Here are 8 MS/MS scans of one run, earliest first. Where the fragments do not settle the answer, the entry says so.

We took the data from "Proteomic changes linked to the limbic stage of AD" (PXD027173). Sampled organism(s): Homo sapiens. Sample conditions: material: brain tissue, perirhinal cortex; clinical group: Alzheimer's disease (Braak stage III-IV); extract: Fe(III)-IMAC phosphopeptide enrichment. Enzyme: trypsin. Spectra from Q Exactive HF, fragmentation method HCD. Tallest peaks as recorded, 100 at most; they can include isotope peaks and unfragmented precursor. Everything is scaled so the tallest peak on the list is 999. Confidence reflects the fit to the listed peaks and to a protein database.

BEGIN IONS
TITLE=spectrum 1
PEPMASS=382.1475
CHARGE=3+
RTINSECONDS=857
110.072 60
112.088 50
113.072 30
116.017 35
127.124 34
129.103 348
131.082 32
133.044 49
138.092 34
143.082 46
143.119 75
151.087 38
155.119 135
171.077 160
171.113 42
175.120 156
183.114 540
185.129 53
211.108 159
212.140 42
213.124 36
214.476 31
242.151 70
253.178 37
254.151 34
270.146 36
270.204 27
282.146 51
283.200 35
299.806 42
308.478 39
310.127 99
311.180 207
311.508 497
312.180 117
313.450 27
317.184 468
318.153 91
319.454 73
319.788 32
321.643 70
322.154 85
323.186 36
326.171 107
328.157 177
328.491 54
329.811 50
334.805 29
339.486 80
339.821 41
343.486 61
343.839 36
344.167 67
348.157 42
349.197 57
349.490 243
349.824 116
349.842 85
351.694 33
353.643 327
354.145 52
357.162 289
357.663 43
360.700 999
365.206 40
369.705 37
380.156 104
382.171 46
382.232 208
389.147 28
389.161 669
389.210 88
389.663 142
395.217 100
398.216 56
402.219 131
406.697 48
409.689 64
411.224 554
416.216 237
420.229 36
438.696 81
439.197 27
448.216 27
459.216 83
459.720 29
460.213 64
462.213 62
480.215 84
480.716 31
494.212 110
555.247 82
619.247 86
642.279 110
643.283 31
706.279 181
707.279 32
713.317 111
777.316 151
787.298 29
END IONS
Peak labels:
389.161: y6 2+
353.643: y5 2+
357.162: y6-CH4SO 2+
349.490: precursor-H3PO4 3+
706.279: y5
171.077: b2-H3PO4
175.120: y1
777.316: y6
389.663: y6 2+ M+1
349.824: precursor-H3PO4 3+ M+1
713.317: y6-CH4SO
642.279: y5-CH4SO
380.156: y6-H2O 2+
395.217: y3-CH4SO
310.127: y4 2+
619.247: y4
480.215: y8-H3PO4 2+
459.216: y3
555.247: y4-CH4SO
438.696: y7 2+
321.643: y5-CH4SO 2+
110.072: imm H
354.145: y5 2+ M+1
112.088: imm R-NH3
133.044: imm C(cam)
406.697: y7-CH4SO 2+
357.663: y6-CH4SO 2+ M+1
270.146: b3-H3PO4
707.279: y5 M+1
480.716: y8-H3PO4 2+ M+1
643.283: y5-CH4SO M+1
439.197: y7 2+ M+1
Sequence: ST[Phospho]VASC[Carbamidomethyl]M[Oxidation]HR
Reliability: moderate
Competing matches: S[Phospho]TVASC[Carbamidomethyl]M[Oxidation]HR [very weak]
Same sequence; the site is what is uncertain.
Protein match: Calcium/calmodulin-dependent protein kinase type II subunit alpha (CAMK2A, Q9UQM7)

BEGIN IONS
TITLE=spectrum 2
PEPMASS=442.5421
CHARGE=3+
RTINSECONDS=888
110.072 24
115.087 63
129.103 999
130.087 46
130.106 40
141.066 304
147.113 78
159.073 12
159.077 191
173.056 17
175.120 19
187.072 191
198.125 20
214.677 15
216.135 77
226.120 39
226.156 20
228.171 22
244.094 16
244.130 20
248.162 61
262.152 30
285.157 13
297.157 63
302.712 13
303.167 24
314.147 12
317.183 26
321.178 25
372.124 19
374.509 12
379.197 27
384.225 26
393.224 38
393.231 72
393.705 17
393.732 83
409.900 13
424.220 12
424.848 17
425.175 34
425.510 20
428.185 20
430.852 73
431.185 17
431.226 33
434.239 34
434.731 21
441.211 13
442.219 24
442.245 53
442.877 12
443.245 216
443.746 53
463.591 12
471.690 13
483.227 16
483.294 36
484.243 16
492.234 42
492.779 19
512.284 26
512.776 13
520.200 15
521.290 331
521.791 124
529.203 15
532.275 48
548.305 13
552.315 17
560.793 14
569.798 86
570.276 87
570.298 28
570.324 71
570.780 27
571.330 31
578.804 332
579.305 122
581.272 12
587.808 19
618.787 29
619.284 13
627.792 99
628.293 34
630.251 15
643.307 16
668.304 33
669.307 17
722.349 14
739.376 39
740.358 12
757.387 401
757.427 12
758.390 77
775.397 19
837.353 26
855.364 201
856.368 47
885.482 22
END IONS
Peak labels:
129.103: y1-H2O
757.387: y7-H3PO4
578.804: y11-H3PO4 2+
521.290: y10-H3PO4 2+
855.364: y7
159.077: a2
187.072: b2
521.791: y10-H3PO4 2+ M+1
579.305: y11-H3PO4 2+ M+1
627.792: y11 2+
570.276: y10 2+
147.113: y1
758.390: y7-H3PO4 M+1
248.162: y2
532.275: y5-H3PO4
856.368: y7 M+1
130.087: y1-NH3
492.234: y8 2+
130.106: y1-H2O M+1
226.120: int. PQ
628.293: y11 2+ M+1
431.226: y4-H3PO4
618.787: y11-H2O 2+
379.197: y7-H3PO4 2+
570.780: y10 2+ M+1
317.183: y3-H3PO4
837.353: y7-H2O
885.482: y8-H3PO4
228.171: int. VK
198.125: int. PQ-CO
428.185: y7 2+
226.156: int. KP
492.779: y9-H3PO4 2+
173.056: int. DG
244.094: b3
483.227: y8-H2O 2+
630.251: y5
529.203: y4
619.284: y11-H2O 2+ M+1
441.211: int. PQTN
Sequence: ADGVKPQTNS[Phospho]TK
Reliability: strong
PTMs: phosphorylation on S10
Chemical formula: C51H89N16O23P
Theoretical neutral mass: 1324.6024 Da
Matched intensity: 65%
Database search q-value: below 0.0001
Protein match: Calcium/calmodulin-dependent protein kinase type II subunit beta (CAMK2B, Q13554)

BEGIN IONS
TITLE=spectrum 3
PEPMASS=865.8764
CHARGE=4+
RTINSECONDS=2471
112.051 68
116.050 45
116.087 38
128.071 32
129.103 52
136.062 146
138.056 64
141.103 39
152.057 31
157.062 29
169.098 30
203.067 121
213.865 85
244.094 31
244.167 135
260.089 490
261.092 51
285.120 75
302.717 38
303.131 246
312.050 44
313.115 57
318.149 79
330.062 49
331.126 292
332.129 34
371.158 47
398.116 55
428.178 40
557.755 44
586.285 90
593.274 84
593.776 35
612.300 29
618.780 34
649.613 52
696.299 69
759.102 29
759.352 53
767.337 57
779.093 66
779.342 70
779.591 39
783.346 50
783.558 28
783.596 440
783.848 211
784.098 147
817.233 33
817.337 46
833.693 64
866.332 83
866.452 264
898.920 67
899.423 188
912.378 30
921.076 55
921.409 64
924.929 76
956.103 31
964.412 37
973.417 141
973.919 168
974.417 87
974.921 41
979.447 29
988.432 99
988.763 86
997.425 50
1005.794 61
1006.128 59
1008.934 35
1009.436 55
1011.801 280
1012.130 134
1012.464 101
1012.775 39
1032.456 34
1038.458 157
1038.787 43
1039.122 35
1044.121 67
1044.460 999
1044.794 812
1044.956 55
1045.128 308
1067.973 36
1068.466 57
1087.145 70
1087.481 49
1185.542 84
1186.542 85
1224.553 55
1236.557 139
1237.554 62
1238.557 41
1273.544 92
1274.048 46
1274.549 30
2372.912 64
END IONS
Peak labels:
1044.460: y20 2+
260.089: b3
331.126: b4
303.131: a4
973.919: y18 2+ M+1
973.417: y18 2+
1236.557: y12
244.167: y2
203.067: b2
586.285: int. PASDSK
974.417: y18 2+ M+2
696.299: y6
1044.121: y31 3+
1237.554: y12 M+1
767.337: y7
313.115: b4-H2O
1044.956: y20 2+ M+1
1009.436: y19 2+ M+1
129.103: y1-H2O
261.092: b3 M+1
997.425: y9
371.158: int. PASD
1238.557: y12 M+2
974.921: y18 2+ M+3
428.178: b5
1012.775: b32 3+
964.412: y18-H2O 2+
1008.934: y19 2+
332.129: b4 M+1
618.780: y12 2+
244.094: int. DGA
Sequence: SDGAPASDSKPGSSEAAPSSKET[Phospho]PAATEAPSST[Phospho]PK
Reliability: very weak
Competing matches: SDGAPASDSKPGSSEAAPSS[Phospho]KETPAATEAPSST[Phospho]PK [very weak]; SDGAPASDSKPGSSEAAPS[Phospho]SKETPAATEAPSST[Phospho]PK [very weak]; SDGAPASDSKPGSSEAAPSSKET[Phospho]PAATEAPSS[Phospho]TPK [very weak]
Same sequence; the site is what is uncertain.

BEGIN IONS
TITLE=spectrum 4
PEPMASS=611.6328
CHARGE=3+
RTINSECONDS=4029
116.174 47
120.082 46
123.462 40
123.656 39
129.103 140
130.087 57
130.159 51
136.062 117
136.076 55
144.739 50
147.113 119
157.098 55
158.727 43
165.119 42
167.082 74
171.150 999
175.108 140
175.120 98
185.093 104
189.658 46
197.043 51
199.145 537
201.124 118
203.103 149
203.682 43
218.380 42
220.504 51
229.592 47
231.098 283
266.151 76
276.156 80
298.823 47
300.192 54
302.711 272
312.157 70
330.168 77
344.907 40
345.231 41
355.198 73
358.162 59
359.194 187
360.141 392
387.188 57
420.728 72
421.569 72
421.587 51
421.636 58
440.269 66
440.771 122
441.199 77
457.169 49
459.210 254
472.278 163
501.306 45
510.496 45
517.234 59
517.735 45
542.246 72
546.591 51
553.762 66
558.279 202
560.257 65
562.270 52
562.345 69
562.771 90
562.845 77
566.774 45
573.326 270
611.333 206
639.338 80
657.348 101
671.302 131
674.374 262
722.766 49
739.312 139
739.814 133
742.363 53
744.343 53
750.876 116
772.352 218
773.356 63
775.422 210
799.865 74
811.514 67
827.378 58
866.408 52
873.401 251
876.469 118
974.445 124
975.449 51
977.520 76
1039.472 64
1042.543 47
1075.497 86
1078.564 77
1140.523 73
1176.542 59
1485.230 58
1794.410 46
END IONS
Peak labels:
171.150: a2
199.145: b2
360.141: int. TEE
231.098: int. TE
573.326: y5-H3PO4
674.374: y6-H3PO4
459.210: int. VTEE
873.401: y7
772.352: y6
775.422: y7-H3PO4
558.279: b5
359.194: y3-H3PO4
472.278: y4-H3PO4
203.103: int. TT
175.108: int. TT-CO
129.103: y1-H2O
671.302: y5
974.445: y8
147.113: y1
876.469: y8-H3PO4
201.124: int. VT
185.093: int. TT-H2O
657.348: b6
1075.497: y9
639.338: b6-H2O
276.156: y2
330.168: int. VTE
1078.564: y10-H3PO4
977.520: y9-H3PO4
312.157: int. VTE-H2O
773.356: y6 M+1
358.162: int. EEV
1176.542: y10
130.087: y1-NH3
300.192: b3
975.449: y8 M+1
457.169: y3
Sequence: VVTEEVTTTTTTIT[Phospho]EK
Reliability: very strong
PTMs: phosphorylation on T14
Chemical formula: C74H130N17O34P
Theoretical neutral mass: 1831.8704 Da
Matched intensity: 60%
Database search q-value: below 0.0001
Protein match: Ankyrin-2 (ANK2, Q01484)

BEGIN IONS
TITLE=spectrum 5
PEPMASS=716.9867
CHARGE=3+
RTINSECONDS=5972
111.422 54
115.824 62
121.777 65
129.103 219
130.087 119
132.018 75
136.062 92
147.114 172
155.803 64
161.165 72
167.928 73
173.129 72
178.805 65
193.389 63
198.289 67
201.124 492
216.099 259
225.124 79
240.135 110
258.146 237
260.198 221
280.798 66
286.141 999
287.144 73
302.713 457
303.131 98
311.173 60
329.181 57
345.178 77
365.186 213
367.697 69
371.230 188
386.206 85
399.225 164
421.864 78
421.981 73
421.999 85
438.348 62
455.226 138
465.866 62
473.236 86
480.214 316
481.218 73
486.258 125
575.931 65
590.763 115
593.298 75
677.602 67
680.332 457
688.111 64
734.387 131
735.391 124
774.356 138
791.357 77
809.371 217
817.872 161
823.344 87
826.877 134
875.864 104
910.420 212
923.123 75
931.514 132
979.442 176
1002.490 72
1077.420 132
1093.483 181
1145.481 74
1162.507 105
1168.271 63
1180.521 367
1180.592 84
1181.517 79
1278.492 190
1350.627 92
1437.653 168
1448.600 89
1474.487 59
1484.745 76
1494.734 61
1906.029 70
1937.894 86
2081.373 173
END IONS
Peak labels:
286.141: b3
201.124: int. IS
680.332: y6
1180.521: y11-H3PO4
480.214: y4
216.099: int. SQ
258.146: a3
129.103: y1-H2O
809.371: y7
365.186: y3
910.420: y8
1278.492: y11
371.230: a4
1093.483: y10-H3PO4
979.442: y9-H3PO4
147.114: y1
1437.653: y14-H3PO4
399.225: b4
826.877: y16-H3PO4 2+
1077.420: y9
486.258: b5
130.087: y1-NH3
590.763: y11-H3PO4 2+
875.864: y16 2+
303.131: int. SQS
1350.627: y13-H3PO4
1448.600: y13
823.344: y15-H2O 2+
386.206: int. QSGL
1181.517: y11-H3PO4 M+1
345.178: int. SGLS
791.357: y7-H2O
593.298: y5
287.144: b3 M+1
481.218: y4 M+1
173.129: int. IS-CO
311.173: int. ISQ-H2O
329.181: int. ISQ
Sequence: GDIISQSGLSNS[Phospho]TESLDSMK
Reliability: very strong
PTMs: phosphorylation on S12
Chemical formula: C83H142N23O39PS
Theoretical neutral mass: 2147.9294 Da
Matched intensity: 63%
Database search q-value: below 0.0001
Protein match: Disks large-associated protein 1 (DLGAP1, O14490)

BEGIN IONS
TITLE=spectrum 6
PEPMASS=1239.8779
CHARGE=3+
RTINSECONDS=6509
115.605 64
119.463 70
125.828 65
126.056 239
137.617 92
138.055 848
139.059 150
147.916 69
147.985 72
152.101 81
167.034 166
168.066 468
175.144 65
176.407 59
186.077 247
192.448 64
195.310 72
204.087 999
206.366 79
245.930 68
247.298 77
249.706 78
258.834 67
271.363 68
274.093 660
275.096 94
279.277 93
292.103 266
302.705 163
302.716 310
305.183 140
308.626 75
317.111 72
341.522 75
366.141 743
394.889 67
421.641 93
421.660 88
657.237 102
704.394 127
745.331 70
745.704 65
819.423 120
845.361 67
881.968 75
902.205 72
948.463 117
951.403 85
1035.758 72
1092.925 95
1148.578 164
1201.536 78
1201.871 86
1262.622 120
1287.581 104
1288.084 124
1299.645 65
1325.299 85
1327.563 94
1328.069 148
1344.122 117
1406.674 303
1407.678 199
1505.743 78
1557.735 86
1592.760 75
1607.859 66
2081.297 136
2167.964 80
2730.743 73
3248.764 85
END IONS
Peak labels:
1406.674: y14
1407.678: y14 M+1
1148.578: y11
1328.069: y25 2+ M+1
305.183: y3
704.394: y7
819.423: y8
1262.622: y12
948.463: y9
1327.563: y25 2+
1557.735: y30-H3PO4 2+
951.403: b9
1505.743: y15
Sequence: SDSSEGFLQLPHQDS[Phospho]QDSSSVGSNSLEDGQTLGTK
Reliability: very weak
Competing matches: S[Phospho]DSSEGFLQLPHQDSQDSSSVGSNSLEDGQTLGTK [very weak]; SDSSEGFLQLPHQDSQDS[Phospho]SSVGSNSLEDGQTLGTK [very weak]; SDSSEGFLQLPHQDSQDSS[Phospho]SVGSNSLEDGQTLGTK [very weak]
Same sequence; the site is what is uncertain.

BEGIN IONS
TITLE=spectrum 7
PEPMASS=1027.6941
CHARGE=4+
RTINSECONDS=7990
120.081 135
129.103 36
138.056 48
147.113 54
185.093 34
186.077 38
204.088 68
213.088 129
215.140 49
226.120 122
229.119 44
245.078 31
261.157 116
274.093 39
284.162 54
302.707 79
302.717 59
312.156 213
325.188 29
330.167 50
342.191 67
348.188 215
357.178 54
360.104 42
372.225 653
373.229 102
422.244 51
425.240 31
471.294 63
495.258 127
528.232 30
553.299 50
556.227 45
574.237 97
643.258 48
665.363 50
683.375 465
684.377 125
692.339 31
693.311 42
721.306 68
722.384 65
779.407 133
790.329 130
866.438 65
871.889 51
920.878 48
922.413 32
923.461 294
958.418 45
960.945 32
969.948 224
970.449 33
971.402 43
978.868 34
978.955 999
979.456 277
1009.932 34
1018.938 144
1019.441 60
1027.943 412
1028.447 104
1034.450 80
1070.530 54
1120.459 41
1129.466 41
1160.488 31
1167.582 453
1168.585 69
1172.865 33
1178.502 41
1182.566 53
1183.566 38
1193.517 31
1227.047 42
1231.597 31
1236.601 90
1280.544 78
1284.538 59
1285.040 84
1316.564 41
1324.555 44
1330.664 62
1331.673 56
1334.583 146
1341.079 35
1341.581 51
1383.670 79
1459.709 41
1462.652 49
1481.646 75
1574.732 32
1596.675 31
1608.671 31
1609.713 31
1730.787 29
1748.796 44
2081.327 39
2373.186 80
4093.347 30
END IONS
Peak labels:
372.225: y3
683.375: y6
312.156: int. VPD
120.081: imm F
684.377: y6 M+1
373.229: y3 M+1
1285.040: b23 2+ M+1
1280.544: y11
342.191: y6 2+
471.294: y4
1330.664: b12
1284.538: b23 2+
1331.673: b12 M+1
147.113: y1
357.178: b3
1182.566: y11-H3PO4
1341.581: b24 2+ M+1
422.244: int. QPVP
665.363: y6-H2O
553.299: b5
330.167: int. SEL
1748.796: b16
229.119: b2
1120.459: b20-NH3 2+
1459.709: b13
1183.566: y11-H3PO4 M+1
129.103: y1-H2O
1341.079: b24 2+
1574.732: b14
1193.517: y10
1231.597: b11
425.240: int. PVDL
1730.787: b16-H2O
325.188: int. QPV
Sequence: VEQPVPDHSELVEDSSPDS[Phospho]EPVDLFSDDS[Phospho]IPDVPQK
Reliability: weak
Competing matches: VEQPVPDHSELVEDSS[Phospho]PDSEPVDLFSDDS[Phospho]IPDVPQK [very weak]; VEQPVPDHSELVEDS[Phospho]SPDSEPVDLFSDDS[Phospho]IPDVPQK [very weak]
Same sequence; the site is what is uncertain.
Protein match: Reticulon-4 (RTN4, Q9NQC3)

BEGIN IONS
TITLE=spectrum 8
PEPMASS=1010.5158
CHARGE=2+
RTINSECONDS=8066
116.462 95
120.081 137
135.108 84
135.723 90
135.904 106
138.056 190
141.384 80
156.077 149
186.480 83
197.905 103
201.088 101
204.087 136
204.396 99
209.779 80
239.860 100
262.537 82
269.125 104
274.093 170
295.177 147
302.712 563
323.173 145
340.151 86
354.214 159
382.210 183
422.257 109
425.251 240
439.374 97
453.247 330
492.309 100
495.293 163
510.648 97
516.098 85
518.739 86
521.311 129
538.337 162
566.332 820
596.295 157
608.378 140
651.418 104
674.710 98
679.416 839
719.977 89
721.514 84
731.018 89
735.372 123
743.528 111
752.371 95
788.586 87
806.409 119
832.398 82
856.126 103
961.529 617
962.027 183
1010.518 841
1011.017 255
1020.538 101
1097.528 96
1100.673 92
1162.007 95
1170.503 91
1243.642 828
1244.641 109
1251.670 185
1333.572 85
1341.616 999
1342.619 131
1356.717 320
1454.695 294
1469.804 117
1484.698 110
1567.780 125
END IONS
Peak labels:
1341.616: y12
1010.518: precursor 2+
679.416: b8
1243.642: y12-H3PO4
566.332: b7
961.529: precursor-H3PO4 2+
453.247: b6
1356.717: y13-H3PO4
1454.695: y13
1011.017: precursor 2+ M+1
425.251: a6
382.210: int. PGGGL
962.027: precursor-H3PO4 2+ M+1
495.293: int. PGGGLI
538.337: a7
1342.619: y12 M+1
1567.780: y14
735.372: y6
806.409: y7
1469.804: y14-H3PO4
1244.641: y12-H3PO4 M+1
651.418: a8
269.125: int. PGGG
1020.538: y9
1170.503: y10-NH3
Sequence: APGGGLILPGS[Phospho]LTASLEC[Carbamidomethyl]VK
Reliability: strong
Competing matches: APGGGLILPGSLT[Phospho]ASLEC[Carbamidomethyl]VK [very weak]
Same sequence; the site is what is uncertain.
PTMs: phosphorylation on S11 and carbamidomethylation on C18
Chemical formula: C85H147N22O30PS
Theoretical neutral mass: 2019.0112 Da
Matched intensity: 60%
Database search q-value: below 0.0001
Protein match: APC membrane recruitment protein 2 (AMER2, Q8N7J2)